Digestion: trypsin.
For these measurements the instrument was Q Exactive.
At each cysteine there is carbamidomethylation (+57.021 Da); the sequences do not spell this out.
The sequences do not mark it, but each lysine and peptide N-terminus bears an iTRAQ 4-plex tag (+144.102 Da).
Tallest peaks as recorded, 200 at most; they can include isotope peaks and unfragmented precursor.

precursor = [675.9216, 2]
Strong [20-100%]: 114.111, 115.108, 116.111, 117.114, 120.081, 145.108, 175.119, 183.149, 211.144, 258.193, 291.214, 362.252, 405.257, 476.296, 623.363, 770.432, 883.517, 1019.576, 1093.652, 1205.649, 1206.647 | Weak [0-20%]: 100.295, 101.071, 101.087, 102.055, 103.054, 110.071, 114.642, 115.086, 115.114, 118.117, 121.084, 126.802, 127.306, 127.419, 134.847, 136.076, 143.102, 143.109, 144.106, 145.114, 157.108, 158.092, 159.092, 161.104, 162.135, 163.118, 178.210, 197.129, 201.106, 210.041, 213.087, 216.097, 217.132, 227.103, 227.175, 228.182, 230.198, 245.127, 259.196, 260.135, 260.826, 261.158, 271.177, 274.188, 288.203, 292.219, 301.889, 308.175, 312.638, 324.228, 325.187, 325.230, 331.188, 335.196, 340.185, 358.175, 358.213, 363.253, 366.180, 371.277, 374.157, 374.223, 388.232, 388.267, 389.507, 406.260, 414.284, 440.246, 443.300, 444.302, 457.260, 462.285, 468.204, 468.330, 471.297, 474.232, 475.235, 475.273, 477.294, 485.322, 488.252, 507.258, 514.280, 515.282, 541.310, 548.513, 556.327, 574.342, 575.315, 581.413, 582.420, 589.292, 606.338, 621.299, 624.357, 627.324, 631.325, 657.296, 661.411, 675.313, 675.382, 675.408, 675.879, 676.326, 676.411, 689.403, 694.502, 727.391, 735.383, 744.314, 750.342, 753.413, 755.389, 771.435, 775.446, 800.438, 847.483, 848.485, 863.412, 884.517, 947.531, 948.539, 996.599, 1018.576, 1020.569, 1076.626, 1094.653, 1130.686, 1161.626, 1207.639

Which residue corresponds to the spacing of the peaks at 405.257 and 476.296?
Peak-to-peak difference 71.039; matches alanine (A), residue mass 71.037.

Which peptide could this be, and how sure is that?
IPILFFANK [99%]

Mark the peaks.
tag reporter 114.111 | tag reporter 115.108 | tag reporter 115.114 | tag reporter 116.111 | tag reporter 117.114 | tag reporter 13C 118.117 | imm(F) 120.081 | imm(F) 13C 121.084 | tag ion 145.108 | a1 230.198 | b1 258.193 | b1 13C 259.196 | y1-NH3 274.188 | y1 291.214 | y1 13C 292.219 | int PIL 324.228 | int PIL 13C 325.230 | int FFA 366.180 | y2-NH3 388.232 | y2 405.257 | y2 13C 406.260 | b3 468.330 | int PILF 471.297 | y3 476.296 | b4 581.413 | b4 13C 582.420 | y4-NH3 606.338 | y4 623.363 | int PILFFA 689.403 | y5 770.432 | y5 13C 771.435 | y6 883.517 | y6 13C 884.517 | y7 996.599 | y8-NH3 1076.626 | y8 1093.652 | y8 13C 1094.653

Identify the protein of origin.
ADP-ribosylation factor-like protein 6 (Arl6, O88848), residues 123 to 131.

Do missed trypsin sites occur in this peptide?
No missed cleavages.

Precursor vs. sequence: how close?
The expected m/z is 675.9230, making the error -2.1 ppm.